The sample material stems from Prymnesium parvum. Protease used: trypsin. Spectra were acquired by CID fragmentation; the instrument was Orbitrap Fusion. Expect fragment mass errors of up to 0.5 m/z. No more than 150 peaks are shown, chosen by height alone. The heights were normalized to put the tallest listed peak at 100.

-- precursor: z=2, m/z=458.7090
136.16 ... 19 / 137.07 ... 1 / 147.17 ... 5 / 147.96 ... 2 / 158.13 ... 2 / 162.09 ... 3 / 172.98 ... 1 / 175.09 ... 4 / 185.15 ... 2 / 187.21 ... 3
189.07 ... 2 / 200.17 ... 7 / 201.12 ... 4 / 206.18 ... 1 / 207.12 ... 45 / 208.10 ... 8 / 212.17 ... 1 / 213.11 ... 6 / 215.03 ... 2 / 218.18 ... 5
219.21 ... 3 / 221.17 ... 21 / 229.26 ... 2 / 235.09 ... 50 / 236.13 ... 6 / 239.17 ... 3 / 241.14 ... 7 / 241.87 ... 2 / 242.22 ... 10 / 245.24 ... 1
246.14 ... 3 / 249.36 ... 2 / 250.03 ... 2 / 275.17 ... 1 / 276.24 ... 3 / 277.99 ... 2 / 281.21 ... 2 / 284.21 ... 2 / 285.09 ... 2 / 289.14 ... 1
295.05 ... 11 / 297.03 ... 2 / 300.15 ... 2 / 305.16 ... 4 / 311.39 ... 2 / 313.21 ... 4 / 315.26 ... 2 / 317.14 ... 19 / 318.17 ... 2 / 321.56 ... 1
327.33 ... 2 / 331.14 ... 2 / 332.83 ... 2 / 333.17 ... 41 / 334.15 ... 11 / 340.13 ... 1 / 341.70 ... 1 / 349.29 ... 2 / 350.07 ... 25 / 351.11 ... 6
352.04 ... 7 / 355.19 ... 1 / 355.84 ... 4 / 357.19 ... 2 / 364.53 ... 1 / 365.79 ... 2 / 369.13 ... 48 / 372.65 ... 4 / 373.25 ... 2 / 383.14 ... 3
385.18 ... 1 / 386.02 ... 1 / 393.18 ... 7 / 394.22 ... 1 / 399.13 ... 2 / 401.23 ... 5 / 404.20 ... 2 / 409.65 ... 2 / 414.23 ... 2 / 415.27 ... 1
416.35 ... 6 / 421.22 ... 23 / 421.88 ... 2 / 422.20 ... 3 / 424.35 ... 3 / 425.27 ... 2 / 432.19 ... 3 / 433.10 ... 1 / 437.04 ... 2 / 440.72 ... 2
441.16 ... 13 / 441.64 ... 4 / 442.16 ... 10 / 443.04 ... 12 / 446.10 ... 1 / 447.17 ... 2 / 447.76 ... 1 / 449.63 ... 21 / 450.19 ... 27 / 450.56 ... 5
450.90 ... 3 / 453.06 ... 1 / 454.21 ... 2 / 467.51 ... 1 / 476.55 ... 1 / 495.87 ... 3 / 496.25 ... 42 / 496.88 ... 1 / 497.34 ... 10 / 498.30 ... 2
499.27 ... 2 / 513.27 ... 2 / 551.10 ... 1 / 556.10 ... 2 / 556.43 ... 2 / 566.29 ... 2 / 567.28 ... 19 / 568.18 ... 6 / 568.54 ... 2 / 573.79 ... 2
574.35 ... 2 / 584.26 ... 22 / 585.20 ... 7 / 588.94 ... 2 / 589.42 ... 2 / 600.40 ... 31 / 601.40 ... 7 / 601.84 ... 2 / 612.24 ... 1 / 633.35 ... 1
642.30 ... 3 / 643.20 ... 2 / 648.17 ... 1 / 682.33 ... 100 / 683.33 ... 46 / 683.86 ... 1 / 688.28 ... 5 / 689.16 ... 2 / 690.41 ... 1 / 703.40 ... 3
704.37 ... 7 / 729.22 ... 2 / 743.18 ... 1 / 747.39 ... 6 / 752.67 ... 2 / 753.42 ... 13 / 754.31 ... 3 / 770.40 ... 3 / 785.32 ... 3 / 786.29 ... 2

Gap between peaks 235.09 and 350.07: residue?
Difference 114.98, in line with aspartate (D) (residue mass 115.03).

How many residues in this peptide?
A total of 8 residues.

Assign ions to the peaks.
[(175.09, "y1"), (276.24, "y2"), (333.17, "y3"), (496.25, "y4"), (567.28, "y5"), (682.33, "y6"), (753.42, "y7"), (235.09, "b2"), (350.07, "b3"), (421.22, "b4"), (584.26, "b5"), (207.12, "a2"), (449.63, "prec-H2O++"), (351.11, "b3 iso1"), (568.18, "y5 iso1"), (585.20, "b5 iso1"), (683.33, "y6 iso1"), (754.31, "y7 iso1")]

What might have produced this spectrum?
YADAYGTR
Est. probability: 0.99

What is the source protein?
ER membrane protein complex subunit 1 (AB1Y20_022918, A0AB34JDH1), residues 509 to 516.